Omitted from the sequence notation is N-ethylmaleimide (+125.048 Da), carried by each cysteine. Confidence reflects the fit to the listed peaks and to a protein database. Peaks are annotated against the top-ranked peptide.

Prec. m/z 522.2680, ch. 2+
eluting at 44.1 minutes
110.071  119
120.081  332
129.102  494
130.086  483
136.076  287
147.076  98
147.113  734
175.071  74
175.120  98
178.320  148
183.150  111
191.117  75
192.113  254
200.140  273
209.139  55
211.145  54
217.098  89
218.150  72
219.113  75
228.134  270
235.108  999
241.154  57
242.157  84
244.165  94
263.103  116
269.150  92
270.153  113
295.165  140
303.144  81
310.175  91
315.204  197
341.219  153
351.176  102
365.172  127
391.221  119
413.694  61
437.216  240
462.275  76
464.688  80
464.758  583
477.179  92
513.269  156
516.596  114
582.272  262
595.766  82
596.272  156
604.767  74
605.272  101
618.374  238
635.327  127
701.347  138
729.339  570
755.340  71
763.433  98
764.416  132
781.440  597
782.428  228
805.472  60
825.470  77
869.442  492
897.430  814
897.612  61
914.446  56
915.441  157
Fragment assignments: 147.11 y1 +K, 218.15 y2 +A, 315.20 y3 +P, 462.28 y4 +F, 618.37 y5 +R, 781.44 y6 +Y, 391.22 y6++, 464.76 y7++ +F, 263.10 b2 +DF, 582.27 b4 +YR, 729.34 b5 +F, 365.17 b5++, 413.69 b6++ +P, 897.43 b7 +A, 129.10 y1-H2O, 130.09 y1-NH3, 200.14 y2-H2O, 764.42 y6-NH3, 235.11 a2, 701.35 a5, 513.27 prec-H2O++, 120.08 immonium F, 136.08 immonium Y
Match: DFYRFPAK [firm, 99%]
Chemical formula: C51H70N12O12
Calculated monoisotopic mass: 1042.5236 Da
Precursor error: -2.1 ppm
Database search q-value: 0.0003
Precursor neutral mass: 1042.521 Da

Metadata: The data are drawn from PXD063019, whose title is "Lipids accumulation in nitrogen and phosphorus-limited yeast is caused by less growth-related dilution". Species in the dataset: Yarrowia lipolytica and Rhodotorula toruloides. Recorded for this sample: strain: IFO0880; material: cells; method: label-free data-dependent acquisition, Orbitrap Fusion Lumos. Proteins were digested with trypsin. Fragmentation was carried out by HCD.